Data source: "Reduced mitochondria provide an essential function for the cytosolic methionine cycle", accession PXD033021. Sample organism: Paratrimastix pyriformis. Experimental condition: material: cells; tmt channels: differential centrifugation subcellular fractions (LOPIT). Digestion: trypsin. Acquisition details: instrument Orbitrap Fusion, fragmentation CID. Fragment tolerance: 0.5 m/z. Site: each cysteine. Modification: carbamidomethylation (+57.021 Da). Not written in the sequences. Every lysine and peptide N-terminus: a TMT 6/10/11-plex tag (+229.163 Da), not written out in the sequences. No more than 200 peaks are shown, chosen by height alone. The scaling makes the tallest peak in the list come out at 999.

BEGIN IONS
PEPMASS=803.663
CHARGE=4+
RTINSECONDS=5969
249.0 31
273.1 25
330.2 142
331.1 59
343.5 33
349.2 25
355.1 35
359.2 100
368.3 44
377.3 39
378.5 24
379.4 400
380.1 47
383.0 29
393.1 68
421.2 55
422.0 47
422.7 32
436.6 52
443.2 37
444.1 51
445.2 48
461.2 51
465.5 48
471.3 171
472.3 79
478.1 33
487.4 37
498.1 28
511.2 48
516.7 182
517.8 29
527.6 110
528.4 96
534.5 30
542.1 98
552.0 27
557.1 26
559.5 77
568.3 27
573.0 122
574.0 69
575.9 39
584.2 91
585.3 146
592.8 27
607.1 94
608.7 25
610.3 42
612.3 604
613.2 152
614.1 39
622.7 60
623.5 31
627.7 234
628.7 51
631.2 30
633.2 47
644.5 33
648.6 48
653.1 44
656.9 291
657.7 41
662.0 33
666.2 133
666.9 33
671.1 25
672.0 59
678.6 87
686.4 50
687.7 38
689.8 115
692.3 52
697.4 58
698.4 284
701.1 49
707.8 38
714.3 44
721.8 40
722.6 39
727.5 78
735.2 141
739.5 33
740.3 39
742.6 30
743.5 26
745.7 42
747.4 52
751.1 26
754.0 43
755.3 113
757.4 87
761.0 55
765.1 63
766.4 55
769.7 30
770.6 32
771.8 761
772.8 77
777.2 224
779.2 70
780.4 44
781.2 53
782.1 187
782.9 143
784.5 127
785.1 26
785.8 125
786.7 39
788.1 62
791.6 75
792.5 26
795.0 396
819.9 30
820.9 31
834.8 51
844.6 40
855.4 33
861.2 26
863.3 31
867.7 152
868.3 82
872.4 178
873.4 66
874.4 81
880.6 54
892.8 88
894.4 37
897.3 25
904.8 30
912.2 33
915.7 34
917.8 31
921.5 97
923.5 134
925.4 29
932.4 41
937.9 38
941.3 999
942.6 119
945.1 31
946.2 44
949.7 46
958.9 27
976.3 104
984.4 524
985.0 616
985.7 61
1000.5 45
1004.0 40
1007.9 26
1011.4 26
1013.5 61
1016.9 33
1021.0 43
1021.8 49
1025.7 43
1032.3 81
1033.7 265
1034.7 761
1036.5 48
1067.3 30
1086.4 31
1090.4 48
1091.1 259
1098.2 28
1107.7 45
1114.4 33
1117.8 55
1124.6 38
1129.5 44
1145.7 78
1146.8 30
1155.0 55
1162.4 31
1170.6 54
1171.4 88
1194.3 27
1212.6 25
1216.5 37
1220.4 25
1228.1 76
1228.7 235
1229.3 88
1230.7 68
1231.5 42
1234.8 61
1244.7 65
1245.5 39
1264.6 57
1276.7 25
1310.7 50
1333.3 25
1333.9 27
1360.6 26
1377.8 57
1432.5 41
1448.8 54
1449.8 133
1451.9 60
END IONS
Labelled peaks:
| m/z | ion |
|---|---|
| 757.4 | y4 |
| 379.4 | y4++ |
| 784.5 | y11++ |
| 892.8 | y13++ |
| 941.3 | y14++ |
| 627.7 | y14+++ |
| 985.0 | y15++ |
| 656.9 | y15+++ |
| 689.8 | y16+++ |
| 867.7 | y20+++ |
| 923.5 | y22+++ |
| 444.1 | b2 |
| 612.3 | b4 |
| 1032.3 | b7 |
| 584.2 | a4 |
| 872.4 | y5 or b6 |
| 613.2 | b4 iso1 |
Plausible peptides:
* VDPAPYCIVSPDTVIHCEGDPQKR (confidence 99%)
PTMs: only the fixed ones | Intensity explained: 25% | Bonds covered: 9 of 23 | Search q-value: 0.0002 | Protein's organism: Paratrimastix pyriformis